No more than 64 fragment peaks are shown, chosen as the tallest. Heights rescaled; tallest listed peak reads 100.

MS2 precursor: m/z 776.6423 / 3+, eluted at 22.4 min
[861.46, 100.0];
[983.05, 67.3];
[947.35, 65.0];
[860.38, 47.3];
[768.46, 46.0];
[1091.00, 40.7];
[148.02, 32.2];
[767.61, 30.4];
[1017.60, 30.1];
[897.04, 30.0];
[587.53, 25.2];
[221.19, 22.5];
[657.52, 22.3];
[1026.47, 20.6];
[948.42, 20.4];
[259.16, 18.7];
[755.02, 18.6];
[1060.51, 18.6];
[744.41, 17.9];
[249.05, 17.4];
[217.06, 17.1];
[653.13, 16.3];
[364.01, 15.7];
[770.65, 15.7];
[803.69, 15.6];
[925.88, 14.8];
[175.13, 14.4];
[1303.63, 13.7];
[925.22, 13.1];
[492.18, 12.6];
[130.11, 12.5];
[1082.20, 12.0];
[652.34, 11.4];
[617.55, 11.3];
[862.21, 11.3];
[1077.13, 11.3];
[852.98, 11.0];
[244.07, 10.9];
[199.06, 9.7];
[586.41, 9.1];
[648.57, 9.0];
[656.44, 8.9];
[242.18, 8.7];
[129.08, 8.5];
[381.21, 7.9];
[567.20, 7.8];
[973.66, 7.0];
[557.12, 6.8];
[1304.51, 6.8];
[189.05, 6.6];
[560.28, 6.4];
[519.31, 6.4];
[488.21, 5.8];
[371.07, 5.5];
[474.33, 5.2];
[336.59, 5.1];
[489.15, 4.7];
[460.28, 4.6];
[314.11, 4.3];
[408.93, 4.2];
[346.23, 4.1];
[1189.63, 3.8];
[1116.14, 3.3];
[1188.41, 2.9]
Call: ERRDDFANETADDADAGDSEE
Estimated confidence: secure, 99%
Modifications: none | Chemical formula: C90H134N28O45 | Calculated monoisotopic mass: 2326.9058 Da | Mass error: -0.3 ppm | Intensity explained: 48% | Backbone bonds with an ion: 13 of 20 | Observed mass: 2326.905 Da | Stretches of unproven order: E1-D4, F6-E9, T10-A11
Marked peaks:
| m/z | ion |
|---|---|
| 861.46 | b15 2+ |
| 983.05 | b18 2+ |
| 768.46 | b13 2+ |
| 1091.00 | b20 2+ |
| 148.02 | y1 |
| 1017.60 | b19-H2O 2+ |
| 897.04 | b16 2+ |
| 1026.47 | b19 2+ |
| 259.16 | y2-H2O |
| 653.13 | b11 2+ |
| 364.01 | y3 |
| 770.65 | prec-H2O 3+ |
| 803.69 | b14 2+ |
| 925.22 | b17 2+ |
| 130.11 | y1-H2O |
| 1082.20 | b20-H2O 2+ |
| 617.55 | b17 3+ or b10 2+ |
| 567.20 | b9 2+ |
| 557.12 | b4 |
| 474.33 | b12 3+ |
| 336.59 | b5 2+ |
| 346.23 | y3-H2O |

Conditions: Enzymatic digestion was performed using trypsin. Tandem mass spectra were obtained on Orbitrap Fusion by means of HCD fragmentation. Expect fragment mass errors of up to 0.5 m/z.